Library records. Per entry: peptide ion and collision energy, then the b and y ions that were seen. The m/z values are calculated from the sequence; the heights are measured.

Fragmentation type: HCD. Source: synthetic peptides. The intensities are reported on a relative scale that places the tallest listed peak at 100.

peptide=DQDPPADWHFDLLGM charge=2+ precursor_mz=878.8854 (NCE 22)
150.058 2 y1
207.080 5 y2
244.093 17 b2
320.164 8 y3
359.120 31 b3
433.248 2 y4
456.173 4 b4
548.275 1 y5
553.225 1 b5
624.262 3 b6
651.303 2 y11 2+
662.765 1 b11 2+
695.343 1 y6
699.829 100 y12 2+
719.307 13 b12 2+
739.289 2 b7
757.343 15 y13 2+
775.849 41 b13 2+
804.360 14 b14 2+
821.372 1 y14 2+
832.402 3 y7
925.369 2 b8
1018.482 6 y8
1062.427 1 b9
1133.508 5 y9
1204.546 1 y10
1301.598 10 y11
1324.523 2 b11
1398.651 25 y12
1437.607 5 b12
1513.678 7 y13
1550.691 2 b13

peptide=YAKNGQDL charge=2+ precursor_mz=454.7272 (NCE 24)
132.102 29 y1
235.108 37 b2
247.129 39 y2
389.180 70 b7 2+
674.347 100 y6
745.384 49 y7

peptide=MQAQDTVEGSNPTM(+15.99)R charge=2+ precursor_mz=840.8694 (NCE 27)
175.119 8 y1
260.106 75 b2
331.143 36 b3
459.202 12 b4
520.255 46 y4
574.229 12 b5
634.298 21 y5
675.277 13 b6
675.801 7 y12 2+
711.320 11 y13 2+
721.330 12 y6
774.345 11 b7
775.349 5 y14 2+
778.351 64 y7
903.388 7 b8
907.394 100 y8
1006.462 35 y9
1107.510 36 y10
1161.484 5 b11
1222.537 45 y11
1350.595 21 y12
1421.633 53 y13

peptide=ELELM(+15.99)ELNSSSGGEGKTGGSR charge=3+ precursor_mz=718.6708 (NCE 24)
175.119 4 y1
243.134 26 b2
331.683 4 y7 2+
372.177 25 b3
376.194 3 y4
453.225 7 y10 2+
477.242 6 y5
485.261 6 b4
496.741 12 y11 2+
540.257 11 y12 2+
583.773 29 y13 2+
632.296 17 b5
640.795 77 y14 2+
697.337 79 y15 2+
761.339 4 b6
761.858 100 y16 2+
835.376 95 y17 2+
891.918 59 y18 2+
956.439 37 y19 2+
992.476 4 y11

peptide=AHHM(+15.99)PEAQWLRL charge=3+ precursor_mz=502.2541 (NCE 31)
132.102 5 y1
209.103 19 b2
247.102 15 b4 2+
288.203 22 y2
294.187 3 y4 2+
295.629 6 b5 2+
346.162 83 b3
358.216 2 y5 2+
360.150 57 b6 2+
395.669 27 b7 2+
401.287 41 y3
459.698 9 b8 2+
493.198 52 b4
506.782 6 y8 2+
552.738 1 b9 2+
587.366 100 y4
648.830 1 y10 2+
715.425 50 y5
719.293 7 b6
786.462 61 y6
790.330 8 b7
915.505 7 y7
918.389 5 b8
1012.557 10 y8

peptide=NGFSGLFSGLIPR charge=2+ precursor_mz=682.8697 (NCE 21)
172.072 15 b2
175.119 2 y1
272.172 100 y2
319.140 70 b3
385.256 28 y3
406.172 21 b4
463.194 4 b5
498.340 4 y4
523.803 2 y10 2+
555.361 29 y5
576.278 19 b6
597.338 13 y11 2+
625.848 5 y12 2+
642.393 49 y6
723.346 9 b7
789.462 80 y7
810.378 7 b8
867.400 2 b9
902.546 14 y8
959.567 41 y9
980.484 14 b10
1046.599 92 y10
1093.568 30 b11
1190.620 1 b12
1193.668 5 y11
1250.689 1 y12

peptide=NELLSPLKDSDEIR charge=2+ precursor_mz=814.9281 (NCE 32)
175.119 10 y1
244.093 80 b2
288.203 26 y2
357.177 83 b3
417.246 19 y3
431.717 3 y7 2+
470.261 12 b4
488.259 2 y8 2+
532.273 1 y4
536.785 20 y9 2+
557.293 6 b5
580.301 29 y10 2+
619.305 24 y5
636.843 9 y11 2+
693.385 19 y12 2+
734.332 16 y6
757.907 5 y13 2+
862.427 14 y7
975.511 7 y8
1010.552 3 b9
1072.563 100 y9
1159.595 80 y10
1212.611 4 b11
1272.679 35 y11
1341.653 5 b12
1385.763 8 y12

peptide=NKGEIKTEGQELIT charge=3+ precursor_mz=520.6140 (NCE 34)
120.066 100 y1
233.150 19 y2
243.145 22 b2
300.167 7 b3
386.222 1 b7 2+
429.209 23 b4
450.743 2 b8 2+
475.276 1 y4
479.254 5 b9 2+
542.293 35 b5
543.283 22 b10 2+
566.316 1 y10 2+
607.804 59 b11 2+
664.346 15 b12 2+
670.388 6 b6
720.888 1 b13 2+
771.436 4 b7
900.479 6 b8
957.500 3 b9
1085.559 10 b10
1214.601 7 b11
1327.685 3 b12

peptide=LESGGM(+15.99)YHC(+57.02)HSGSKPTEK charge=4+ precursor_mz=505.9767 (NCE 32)
147.113 9 y1
243.134 28 b2
276.155 3 y2
417.222 6 y8 2+
474.256 9 y4
485.751 4 y9 2+
526.566 2 y13 3+
545.573 9 y14 3+
564.580 24 y15 3+
565.767 9 y10 2+
593.591 100 y16 3+
625.598 4 b17 3+
634.296 14 y11 2+
636.605 10 y17 3+
715.828 14 y12 2+
746.404 6 y7
817.856 5 y14 2+
833.436 10 y8
846.367 9 y15 2+